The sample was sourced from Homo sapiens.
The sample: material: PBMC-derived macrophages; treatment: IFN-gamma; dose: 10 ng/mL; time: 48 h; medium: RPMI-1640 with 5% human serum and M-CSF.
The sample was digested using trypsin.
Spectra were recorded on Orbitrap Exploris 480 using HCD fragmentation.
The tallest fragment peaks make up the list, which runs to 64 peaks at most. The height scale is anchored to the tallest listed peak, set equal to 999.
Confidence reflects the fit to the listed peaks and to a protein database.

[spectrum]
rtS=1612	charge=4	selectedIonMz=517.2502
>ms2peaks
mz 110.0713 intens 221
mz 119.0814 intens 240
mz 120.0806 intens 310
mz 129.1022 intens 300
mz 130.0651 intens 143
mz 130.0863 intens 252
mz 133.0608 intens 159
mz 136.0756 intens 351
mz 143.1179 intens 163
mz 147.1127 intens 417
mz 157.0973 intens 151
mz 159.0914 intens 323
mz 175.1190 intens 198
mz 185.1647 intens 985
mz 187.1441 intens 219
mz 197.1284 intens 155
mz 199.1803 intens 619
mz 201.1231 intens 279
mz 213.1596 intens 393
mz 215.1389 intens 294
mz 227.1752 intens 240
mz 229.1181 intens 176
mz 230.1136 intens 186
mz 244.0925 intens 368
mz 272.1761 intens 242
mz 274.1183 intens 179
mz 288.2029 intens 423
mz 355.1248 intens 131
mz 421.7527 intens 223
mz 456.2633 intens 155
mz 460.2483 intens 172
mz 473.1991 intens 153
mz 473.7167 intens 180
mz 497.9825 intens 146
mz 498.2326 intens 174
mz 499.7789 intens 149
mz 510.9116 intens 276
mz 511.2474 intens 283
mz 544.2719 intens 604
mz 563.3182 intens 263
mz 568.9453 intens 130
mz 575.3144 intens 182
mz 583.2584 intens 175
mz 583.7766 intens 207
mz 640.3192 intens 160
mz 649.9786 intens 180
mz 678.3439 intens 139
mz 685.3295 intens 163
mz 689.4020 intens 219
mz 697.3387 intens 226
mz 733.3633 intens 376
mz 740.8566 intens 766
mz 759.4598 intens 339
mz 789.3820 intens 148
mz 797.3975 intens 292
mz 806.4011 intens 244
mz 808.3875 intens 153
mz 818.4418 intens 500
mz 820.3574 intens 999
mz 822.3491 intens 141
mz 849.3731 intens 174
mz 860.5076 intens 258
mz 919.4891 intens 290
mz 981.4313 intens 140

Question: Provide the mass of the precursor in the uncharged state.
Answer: The m/z less the proton mass (1.00728), all multiplied by 4, is 2064.972 Da.

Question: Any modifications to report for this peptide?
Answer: Modified: yes (carbamidomethylation on K9).

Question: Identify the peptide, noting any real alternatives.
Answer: TQDQISNIK[Carbamidomethyl]YHEEFEK
Posterior probability: 0.85
Runners-up: something unlisted (confidence 0.15)

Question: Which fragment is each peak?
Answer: 110.0713 -> imm. H, 120.0806 -> imm. F, 129.1022 -> y_1-H2O, 130.0863 -> y_1-NH3, 136.0756 -> imm. Y, 147.1127 -> y_1, 230.1136 -> b_2, 473.1991 -> b_4, 583.7766 -> y_8²⁺, 640.3192 -> y_9²⁺, 697.3387 -> y_10²⁺, 740.8566 -> y_11²⁺, 797.3975 -> y_12²⁺, 981.4313 -> y_7

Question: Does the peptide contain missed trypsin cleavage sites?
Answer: None were missed.

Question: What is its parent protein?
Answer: LIM and SH3 domain protein 1 (LASP1, Q14847), residues 113 to 128.